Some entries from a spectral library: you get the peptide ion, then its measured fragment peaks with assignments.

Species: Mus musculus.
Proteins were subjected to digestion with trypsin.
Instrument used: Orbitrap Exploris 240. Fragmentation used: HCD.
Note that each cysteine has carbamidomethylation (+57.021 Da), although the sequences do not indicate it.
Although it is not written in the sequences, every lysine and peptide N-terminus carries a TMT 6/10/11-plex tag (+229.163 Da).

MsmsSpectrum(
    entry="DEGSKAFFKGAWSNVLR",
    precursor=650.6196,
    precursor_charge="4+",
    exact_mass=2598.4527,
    peaks=[(814.782, 10000), (814.448, 4319), (230.170, 3703, "tag ion"), (175.119, 3386, "y1"), (738.402, 2690, "b14^3"), (1143.108, 2066), (456.592, 1856), (521.965, 1784), (376.275, 1744), (791.103, 1687), (120.081, 1344, "F immonium"), (872.371, 1316), (643.398, 1307), (561.842, 1209), (771.428, 1100, "b15^3"), (902.482, 1068, "y8"), (110.071, 1035), (790.770, 991), (609.351, 983, "b11^3"), (1146.113, 956), (477.323, 954), (1142.592, 939), (752.427, 929, "y16^3"), (684.382, 914), (957.561, 892), (1142.108, 889), (473.329, 851), (792.465, 848), (1107.090, 773, "b14^2"), (700.387, 742, "b13^3"), (1134.599, 731), (709.414, 711, "y15^3"), (808.778, 711), (756.482, 705), (1145.702, 700), (729.405, 697), (1144.700, 678), (345.197, 667, "b1"), (597.330, 661, "b7^2"), (343.253, 642), (588.345, 635, "y5"), (625.385, 628), (374.897, 600), (484.954, 574), (774.424, 569, "y6"), (1142.703, 545), (566.663, 544, "b9^3"), (488.279, 519, "b5^2"), (590.407, 515), (671.372, 504, "b12^3"), (489.359, 503), (474.239, 501, "b2"), (159.091, 497, "W immonium"), (585.671, 482, "b10^3"), (158.092, 480, "y1-NH3"), (627.862, 455), (646.367, 449, "parent-NH3^4"), (1141.686, 449), (447.261, 446), (315.259, 445), (493.312, 445), (813.462, 441, "y12^2 iso1"), (627.363, 433), (729.068, 432), (777.437, 426, "y11^2"), (1028.539, 425), (905.554, 423), (811.449, 415), (600.019, 411), (705.434, 403), (646.118, 401, "parent-H2O^4"), (812.959, 386, "y12^2"), (924.539, 375), (1134.099, 372), (985.050, 372), (703.908, 368, "y10^2"), (652.422, 368), (762.094, 366), (648.392, 363), (732.399, 362), (516.291, 362), (494.286, 362), (176.159, 356), (248.180, 356), (914.527, 354), (1137.114, 349), (136.076, 346), (1051.079, 344), (490.323, 342), (782.442, 341), (824.449, 339), (542.349, 336), (523.797, 328, "b6^2"), (695.052, 328), (577.355, 323), (1030.442, 317), (670.865, 314, "b8^2"), (1049.575, 312), (188.159, 312), (271.176, 311, "y2-NH3")]
)
Conf.: firm

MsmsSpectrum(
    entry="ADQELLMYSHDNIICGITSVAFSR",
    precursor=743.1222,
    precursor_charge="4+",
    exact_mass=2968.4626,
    peaks=[(823.886, 10000, "b12^2"), (504.334, 8608), (954.433, 8237), (767.405, 6284, "y7"), (928.493, 6118), (534.344, 5684), (136.076, 5679, "Y immonium"), (676.837, 5581), (376.275, 5278), (766.865, 4922, "b11^2"), (829.424, 4683), (463.307, 4294), (666.356, 4194, "y6"), (880.428, 3992, "b13^2"), (120.081, 3904, "F immonium"), (480.256, 3860, "y4"), (747.455, 3779), (676.418, 3696), (110.071, 3630, "H immonium"), (768.354, 3564), (673.334, 3225, "b4"), (575.371, 3123), (866.431, 3098), (230.170, 3064, "tag ion"), (786.418, 3042, "b5"), (899.503, 3010, "b6"), (647.428, 2991), (159.091, 2734), (1097.539, 2542, "y10"), (415.216, 2449), (579.324, 2421, "y5"), (1030.543, 2419, "b7"), (809.889, 2390), (937.517, 2369, "y9"), (300.137, 2313), (1205.601, 2300), (865.501, 2201), (464.750, 2120), (1091.555, 1826), (278.113, 1813), (1193.607, 1790, "b8"), (526.246, 1721), (1253.563, 1713), (133.043, 1613, "C(cam) immonium"), (447.312, 1613), (409.219, 1602, "y3"), (229.100, 1475), (926.438, 1454), (175.119, 1447, "y1"), (1280.636, 1439, "b9"), (695.858, 1328), (778.469, 1278), (860.540, 1144), (416.234, 1099, "b2"), (953.430, 1083), (858.422, 1072), (1182.527, 1038), (468.715, 1030), (700.388, 1004), (922.428, 1003), (801.372, 988), (750.339, 971), (143.118, 941), (729.445, 927), (473.327, 889), (936.969, 881, "b14^2"), (201.105, 880), (572.324, 874), (218.059, 872), (477.720, 867), (533.342, 862), (1352.667, 861), (857.923, 846), (544.292, 797, "b3"), (245.124, 774, "y2-NH3"), (546.281, 774), (1435.672, 759), (450.755, 731), (367.135, 712, "int(HDN)"), (667.307, 700), (1045.996, 664), (272.160, 625, "int(GIT)"), (454.168, 618, "int(SHDN)"), (978.584, 614), (815.879, 612), (262.151, 607, "y2"), (331.143, 602, "int(ICG)"), (936.422, 594), (392.192, 586, "y3-NH3"), (458.280, 582), (189.086, 581), (253.093, 577), (340.124, 559, "int(SHD)"), (627.285, 557), (234.123, 554), (901.592, 545), (462.305, 539), (880.490, 533, "y8"), (158.092, 529, "y1-NH3"), (324.137, 519)]
)
Conf.: firm

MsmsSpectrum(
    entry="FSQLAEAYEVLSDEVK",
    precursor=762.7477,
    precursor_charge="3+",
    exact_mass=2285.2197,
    peaks=[(136.076, 10000, "Y immonium"), (230.170, 8315, "tag ion"), (120.081, 8311, "F immonium"), (376.275, 6943, "y1"), (110.071, 5981), (506.774, 5684), (976.530, 4688, "b7"), (806.444, 3826, "y5"), (905.493, 3679, "b6"), (705.412, 3579, "b4"), (776.449, 2996, "b5"), (248.181, 2791), (475.344, 2754, "y2"), (719.411, 2468, "y4"), (745.394, 2019), (453.250, 1904), (488.769, 1879), (1268.636, 1874, "b9"), (175.119, 1820), (549.318, 1814), (919.528, 1750, "y6"), (388.729, 1666), (604.386, 1666, "y3"), (159.092, 1630), (447.313, 1594), (783.495, 1324), (404.729, 1272), (592.329, 1270, "b3"), (478.262, 1205), (169.097, 1149), (133.043, 1090), (864.452, 1090), (197.128, 1039), (884.528, 1016), (896.575, 1014), (201.087, 1011), (1115.121, 980), (229.118, 947), (293.113, 924), (155.081, 914), (585.838, 892), (228.134, 885), (227.599, 881), (865.442, 869), (734.433, 829), (952.017, 823), (258.108, 821), (185.164, 805), (892.469, 803), (473.327, 782), (201.123, 782), (163.112, 781), (433.297, 772), (1189.175, 769), (546.330, 755), (754.469, 748), (660.365, 740), (464.265, 732, "b2"), (169.133, 712), (752.939, 712), (984.546, 692), (448.793, 688), (693.342, 687), (176.159, 685), (2281.548, 681), (155.126, 678), (157.723, 670), (110.773, 668), (616.771, 644), (777.715, 641), (786.808, 630), (958.617, 630), (530.352, 624), (757.321, 620), (667.978, 612), (820.443, 598), (167.081, 590), (473.291, 585), (1989.478, 584), (616.815, 582), (245.810, 580), (723.424, 578), (822.515, 570), (496.800, 569), (503.342, 562), (173.675, 560), (216.097, 544), (772.178, 536), (190.839, 531), (177.091, 526), (207.113, 526), (211.144, 512), (339.627, 497), (125.335, 495), (628.885, 492), (154.590, 482), (743.549, 482), (563.319, 479)]
)
Conf.: firm

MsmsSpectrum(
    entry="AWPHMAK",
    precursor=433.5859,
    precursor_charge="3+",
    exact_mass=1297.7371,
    peaks=[(487.287, 10000, "b2"), (347.205, 5684), (447.313, 5283, "y2"), (578.353, 5142, "y3"), (110.071, 3003, "H immonium"), (278.676, 2632), (301.207, 2236, "b1"), (376.276, 2091, "y1"), (230.170, 1589, "tag ion"), (230.150, 1560), (361.203, 1544, "b4^2"), (459.292, 1079, "a2"), (715.412, 1044, "y4"), (244.147, 844), (584.339, 793, "b3"), (455.282, 594), (159.092, 588, "W immonium"), (273.212, 501, "a1"), (721.399, 456, "b4"), (235.119, 446, "int(PH)"), (339.208, 412), (358.210, 365, "y4^2"), (486.283, 352), (207.124, 338, "int(PH-CO)"), (693.403, 308, "a4"), (406.736, 306, "y5^2"), (812.463, 265, "y5"), (166.061, 239), (446.310, 236), (358.229, 227), (443.296, 227), (222.102, 226), (346.704, 199), (290.166, 181), (462.241, 177, "b6^2"), (292.673, 167), (115.087, 164), (269.107, 162, "int(HM)"), (318.234, 152), (426.723, 141, "b5^2"), (363.202, 140), (110.068, 136), (173.149, 133), (324.695, 131), (579.323, 126), (601.339, 123), (170.060, 119), (577.350, 113), (556.346, 113, "a3"), (370.230, 109), (193.108, 108), (560.343, 107, "y3-H2O"), (219.146, 104), (570.812, 102), (218.150, 102)]
)
Conf.: firm